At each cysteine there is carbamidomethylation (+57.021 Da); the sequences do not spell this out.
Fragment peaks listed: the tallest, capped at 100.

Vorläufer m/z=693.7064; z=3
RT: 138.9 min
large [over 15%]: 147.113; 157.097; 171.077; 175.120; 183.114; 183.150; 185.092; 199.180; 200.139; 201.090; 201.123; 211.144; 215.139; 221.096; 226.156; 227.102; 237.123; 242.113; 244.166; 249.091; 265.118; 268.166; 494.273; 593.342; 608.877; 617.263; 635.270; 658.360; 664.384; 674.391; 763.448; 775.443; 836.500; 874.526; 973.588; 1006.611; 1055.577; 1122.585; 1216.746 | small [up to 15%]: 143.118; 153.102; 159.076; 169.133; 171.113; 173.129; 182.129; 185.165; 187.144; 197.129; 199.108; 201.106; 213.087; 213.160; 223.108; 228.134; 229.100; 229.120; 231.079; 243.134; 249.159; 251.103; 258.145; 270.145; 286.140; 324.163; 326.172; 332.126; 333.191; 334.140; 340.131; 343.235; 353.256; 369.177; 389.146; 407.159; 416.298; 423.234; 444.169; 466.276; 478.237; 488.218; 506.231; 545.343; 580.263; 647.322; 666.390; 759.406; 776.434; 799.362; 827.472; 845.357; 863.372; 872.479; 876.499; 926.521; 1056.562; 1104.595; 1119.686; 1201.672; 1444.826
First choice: M(ox)TTGVEPMPLGIGLSHVVPK
Posterior probability: 99%
PTMs: oxidation on M1
Formula: C92H155N23O27S2
Calculated mass: 2078.0904 Da
Precursor error: +3.3 ppm
From protein: Small ribosomal subunit protein uS5m (mrps-5, Q93425)
Species: Caenorhabditis elegans
Neutral mass: 2078.097 Da
Order not fixed by the main ion series: M1-T2, T3-G4, G11-I12, G13-L14, S15-V17
Assigned peaks:
147.113,y1
185.092,b2-CH4SO
221.096,a2
226.156,y2-H2O
228.134,internal-GIG
231.079,b2-H2O
244.166,y2
249.091,b2
258.145,internal-TGV
268.166,internal-PLG
286.140,b3-CH4SO
326.172,internal-VEP
332.126,b3-H2O
343.235,y3
389.146,b4-H2O
407.159,b4
423.234,internal-SHVV
478.237,a5
488.218,b5-H2O
506.231,b5
608.877,y12^2
617.263,b6-H2O
635.270,b6
666.390,y6
674.391,y13^2
799.362,b8-CH4SO
836.500,y8
845.357,b8-H2O
863.372,b8
1006.611,y10
1119.686,y11
1216.746,y12
1444.826,y14

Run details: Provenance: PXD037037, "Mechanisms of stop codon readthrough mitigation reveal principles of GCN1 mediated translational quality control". Organisms in this study: Caenorhabditis elegans and Homo sapiens. Digested with trypsin. The fragmentation method was HCD, and the measurements were made on Q Exactive HF.